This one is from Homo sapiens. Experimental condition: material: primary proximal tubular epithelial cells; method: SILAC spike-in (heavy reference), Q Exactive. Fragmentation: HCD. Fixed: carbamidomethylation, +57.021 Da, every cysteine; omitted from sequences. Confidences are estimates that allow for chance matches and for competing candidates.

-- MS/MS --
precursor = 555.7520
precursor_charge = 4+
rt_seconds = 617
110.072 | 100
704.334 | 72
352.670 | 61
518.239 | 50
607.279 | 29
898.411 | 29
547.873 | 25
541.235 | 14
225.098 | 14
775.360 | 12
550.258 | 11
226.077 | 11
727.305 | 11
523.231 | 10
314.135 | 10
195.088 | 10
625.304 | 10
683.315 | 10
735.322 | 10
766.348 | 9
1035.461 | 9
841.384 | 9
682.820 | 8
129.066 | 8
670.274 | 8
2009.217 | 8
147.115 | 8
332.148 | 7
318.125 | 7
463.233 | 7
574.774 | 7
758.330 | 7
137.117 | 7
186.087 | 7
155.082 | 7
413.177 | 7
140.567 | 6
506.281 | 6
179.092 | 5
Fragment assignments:
110.072: H immonium
155.082: int PG
186.087: int GQ
195.088: int HG
225.098: b2
332.148: int HGH
352.670: y8^2
413.177: b4
463.233: y5
518.239: y11^2
523.231: b5-H2O
541.235: b5
550.258: y6
574.774: y12^2
607.279: y7
625.304: y13^2
670.274: b6
682.820: y14^2
704.334: y8
727.305: b7
758.330: b14^2
766.348: y16-H2O^2
775.360: y16^2
841.384: y9
898.411: y10
1035.461: y11
Rank 1: HSTSQEGQDTIHGHPGSSSGGR selected as M+1
Probability correct: 0.90
Monoisotopic mass: 2217.9747 Da | Matched intensity: 81% | Bonds covered: 15 of 21 | Protein: Filaggrin (FLG, P20930) | Location: 2452-2473 | Protein's organism: Homo sapiens